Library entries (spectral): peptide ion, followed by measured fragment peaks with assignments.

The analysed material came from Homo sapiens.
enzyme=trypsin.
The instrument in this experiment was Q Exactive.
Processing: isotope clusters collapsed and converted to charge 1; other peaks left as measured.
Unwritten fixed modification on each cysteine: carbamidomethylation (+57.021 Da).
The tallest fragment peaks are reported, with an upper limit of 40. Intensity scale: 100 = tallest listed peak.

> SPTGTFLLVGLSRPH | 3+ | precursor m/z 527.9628
mz 110.0712 abund 20 = imm H
mz 120.0807 abund 33 = imm F
mz 129.0634 abund 5
mz 129.1024 abund 8
mz 136.0750 abund 8
mz 143.1176 abund 9
mz 145.0969 abund 6
mz 157.0966 abund 26 = a2
mz 175.1185 abund 11
mz 185.0923 abund 6 = b2
mz 187.3981 abund 5
mz 227.1731 abund 6 = int. LL
mz 244.1617 abund 5
mz 253.1275 abund 6 = y2
mz 273.1349 abund 7
mz 333.6854 abund 6 = y6++
mz 339.1646 abund 7
mz 414.2488 abund 6
mz 471.7039 abund 8
mz 496.2611 abund 32 = y4
mz 548.2748 abund 7
mz 567.6725 abund 6
mz 602.3618 abund 10
mz 609.3522 abund 5 = y5
mz 654.8902 abund 6
mz 666.3633 abund 100 = y6
mz 675.3344 abund 7
mz 676.3469 abund 23
mz 676.8904 abund 7
mz 686.3455 abund 9 = b7-H2O
mz 730.4357 abund 5
mz 765.4316 abund 52 = y7
mz 783.5087 abund 6
mz 878.5225 abund 7 = y8
mz 1262.3303 abund 6
Probability correct: 0.99

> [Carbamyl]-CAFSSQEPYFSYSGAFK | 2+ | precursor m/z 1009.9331
mz 101.0711 abund 10 = imm Q
mz 120.0806 abund 17 = imm F
mz 129.1019 abund 16 = y1-H2O
mz 133.0428 abund 13 = imm C(cam)
mz 147.1122 abund 10 = y1
mz 157.0967 abund 10
mz 176.0483 abund 14 = a1
mz 184.0711 abund 38
mz 198.0869 abund 7 = int. SQ-H2O
mz 204.0430 abund 34 = b1
mz 216.0971 abund 13 = int. SQ
mz 228.1338 abund 7
mz 233.1276 abund 6 = int. PY-CO
mz 235.1067 abund 8 = int. FS
mz 261.1228 abund 8 = int. PY
mz 271.1395 abund 7
mz 275.0797 abund 100 = b2
mz 294.1800 abund 11 = y2
mz 333.1906 abund 7
mz 379.1461 abund 6
mz 394.1541 abund 9 = a3
mz 422.1478 abund 24 = b3
mz 422.2366 abund 10 = y4
mz 432.1763 abund 7
mz 509.1813 abund 8 = b4
mz 509.2696 abund 21 = y5
mz 518.2708 abund 6
mz 589.3088 abund 8
mz 672.3303 abund 15 = y6
mz 759.3639 abund 27 = y7
mz 873.3721 abund 6
mz 906.4308 abund 15 = y8
mz 1069.4905 abund 7 = y9
mz 1166.5465 abund 92 = y10
mz 1277.5742 abund 8 = y11-H2O
mz 1295.5862 abund 10 = y11
mz 1296.6083 abund 7
mz 1482.7228 abund 29
mz 1484.7147 abund 7
mz 1598.6974 abund 6
Probability correct: 0.90

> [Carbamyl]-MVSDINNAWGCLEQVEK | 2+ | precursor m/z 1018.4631
mz 101.0708 abund 11 = imm Q
mz 104.0525 abund 9 = imm M
mz 147.0576 abund 10 = a1
mz 147.1119 abund 26 = y1
mz 159.0907 abund 19 = imm W
mz 175.0526 abund 54 = b1
mz 216.0964 abund 8
mz 228.1326 abund 26
mz 230.1123 abund 26
mz 274.1201 abund 27 = b2
mz 276.1540 abund 9 = y2
mz 284.1219 abund 10 = int. VSD-H2O
mz 302.1336 abund 8 = int. VSD
mz 315.1429 abund 10 = int. AWG
mz 329.1783 abund 10
mz 333.1905 abund 31
mz 344.1518 abund 11
mz 416.1905 abund 9
mz 457.2357 abund 18
mz 458.1680 abund 18 = b4-H2O
mz 476.1785 abund 12 = b4
mz 503.2825 abund 9 = y4
mz 518.2665 abund 19
mz 531.2277 abund 9
mz 589.3056 abund 11
mz 643.3156 abund 11
mz 888.3835 abund 9 = b8
mz 962.4577 abund 54 = y8
mz 976.4413 abund 12
mz 977.4484 abund 12
mz 978.4612 abund 31
mz 1064.4895 abund 24
mz 1065.5048 abund 47
mz 1148.5255 abund 42 = y9
mz 1165.5330 abund 100
mz 1219.5802 abund 9 = y10
mz 1279.6272 abund 62
mz 1392.7054 abund 30
mz 1578.7537 abund 9
mz 1579.7791 abund 9
Probability correct: 0.90